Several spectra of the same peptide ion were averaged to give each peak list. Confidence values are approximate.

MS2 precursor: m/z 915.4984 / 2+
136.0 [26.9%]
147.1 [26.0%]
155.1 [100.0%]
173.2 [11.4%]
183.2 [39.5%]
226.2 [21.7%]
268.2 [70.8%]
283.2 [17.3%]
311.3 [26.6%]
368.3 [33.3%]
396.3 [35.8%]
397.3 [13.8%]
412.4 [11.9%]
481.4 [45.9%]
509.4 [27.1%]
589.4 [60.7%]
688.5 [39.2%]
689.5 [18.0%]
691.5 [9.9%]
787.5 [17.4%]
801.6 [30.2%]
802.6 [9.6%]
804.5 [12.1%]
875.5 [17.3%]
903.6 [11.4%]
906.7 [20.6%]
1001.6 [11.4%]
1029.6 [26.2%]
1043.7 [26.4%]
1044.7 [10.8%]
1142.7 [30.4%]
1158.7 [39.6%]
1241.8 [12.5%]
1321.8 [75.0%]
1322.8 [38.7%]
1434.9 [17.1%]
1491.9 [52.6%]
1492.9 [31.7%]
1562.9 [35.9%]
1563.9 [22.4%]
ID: PGIAGLYDELLVAEELK - 99%
Modified residues: none
Bond coverage: 11 of 16
Protein match: Phosphoenolpyruvate carboxylase 1 (PEP1, P04711)
Location: 838-854
Species: Zea mays
Order not shown by the fragments: P1-G2, E9-L10, A13-L16
Fragment ions: 147.1 [y1 +K]; 589.4 [y5]; 688.5 [y6 +V]; 801.6 [y7 +L]; 1043.7 [y9 +EL]; 1158.7 [y10 +D]; 1321.8 [y11 +Y]; 1434.9 [y12 +L]; 1491.9 [y13 +G]; 1562.9 [y14 +A]; 155.1 [b2 +PG]; 268.2 [b3 +I]; 396.3 [b5 +AG]; 509.4 [b6 +L]; 787.5 [b8 +YD]; 1029.6 [b10 +EL]; 1142.7 [b11 +L]; 1241.8 [b12 +V]; 311.3 [a4]; 368.3 [a5]; 481.4 [a6]; 1001.6 [a10]; 906.7 [parent-H2O++]; 136.0 [imm(Y)]; 689.5 [y6 M+1]; 802.6 [y7 M+1]; 1044.7 [y9 M+1]; 1322.8 [y11 M+1]; 1492.9 [y13 M+1]; 1563.9 [y14 M+1]

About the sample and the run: The sample was prepared from Zea mays. For these spectra the fragmentation method was HCD. MS2 resolution: low (0.5 m/z tolerance).